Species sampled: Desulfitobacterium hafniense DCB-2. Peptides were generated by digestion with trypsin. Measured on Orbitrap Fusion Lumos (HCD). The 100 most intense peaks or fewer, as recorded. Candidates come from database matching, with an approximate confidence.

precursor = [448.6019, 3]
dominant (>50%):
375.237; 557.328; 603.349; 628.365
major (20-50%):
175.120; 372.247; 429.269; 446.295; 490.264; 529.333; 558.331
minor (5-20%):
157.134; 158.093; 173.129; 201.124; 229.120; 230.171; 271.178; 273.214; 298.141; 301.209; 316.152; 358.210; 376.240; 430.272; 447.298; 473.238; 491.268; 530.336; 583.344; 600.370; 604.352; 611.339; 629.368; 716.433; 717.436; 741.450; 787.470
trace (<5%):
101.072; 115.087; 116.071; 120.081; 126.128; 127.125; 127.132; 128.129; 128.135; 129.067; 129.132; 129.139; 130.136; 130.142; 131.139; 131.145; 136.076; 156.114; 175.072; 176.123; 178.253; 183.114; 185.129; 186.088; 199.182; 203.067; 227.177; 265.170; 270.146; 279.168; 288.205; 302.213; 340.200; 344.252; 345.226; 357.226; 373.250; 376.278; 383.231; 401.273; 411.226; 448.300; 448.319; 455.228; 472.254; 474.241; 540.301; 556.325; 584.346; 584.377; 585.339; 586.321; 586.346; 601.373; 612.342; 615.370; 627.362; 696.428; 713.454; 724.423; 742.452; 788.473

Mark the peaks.
101.072 is immonium Q | 126.128 is reporter ion | 127.125 is reporter ion | 127.132 is reporter ion | 128.129 is reporter ion | 128.135 is reporter ion | 129.067 is internal AG | 129.132 is reporter ion | 129.139 is reporter ion | 130.136 is reporter ion | 130.142 is reporter ion | 131.139 is reporter ion | 131.145 is reporter ion | 157.134 is internal AL-CO | 158.093 is y1-NH3 | 173.129 is internal SL-CO | 175.072 is internal DS-CO | 175.120 is y1 | 176.123 is y1 isotope | 183.114 is internal SL-H2O | 185.129 is internal AL | 186.088 is internal GQ | 199.182 is internal LL-CO | 201.124 is internal SL | 203.067 is internal DS | 227.177 is internal LL | 229.120 is internal LD | 230.171 is intact tag | 271.178 is y2-NH3 | 273.214 is a1 | 288.205 is y2 | 298.141 is internal LDS-H2O | 301.209 is b1 | 302.213 is b1 isotope | 316.152 is internal LDS | 344.252 is a2 | 357.226 is y3-H2O | 358.210 is y3-NH3 | 372.247 is b2 | 373.250 is b2 isotope | 375.237 is y3 | 376.240 is y3 isotope | 401.273 is a3 | 429.269 is b3 | 430.272 is b3 isotope | 472.254 is y4-H2O | 473.238 is y4-NH3 | 474.241 is y4-NH3 isotope | 490.264 is y4 | 491.268 is y4 isotope | 529.333 is a4 | 530.336 is a4 isotope | 540.301 is b4-NH3 | 557.328 is b4 | 558.331 is b4 isotope | 585.339 is y5-H2O | 586.321 is y5-NH3 | 586.346 is y5-H2O isotope | 600.370 is a5 | 601.373 is a5 isotope | 603.349 is y5 | 604.352 is y5 isotope | 611.339 is b5-NH3 | 612.342 is b5-NH3 isotope | 628.365 is b5 | 629.368 is b5 isotope | 713.454 is a6 | 716.433 is y6 | 717.436 is y6 isotope | 724.423 is b6-NH3 | 741.450 is b6 | 742.452 is b6 isotope | 787.470 is y7 | 788.473 is y7 isotope

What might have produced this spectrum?
[+229.1629]-AAGQALLDSLR
Posterior probability: 99%

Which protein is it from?
Adenosylcobinamide kinase (Dhaf_3286, B8G2F4), residues 190 to 200.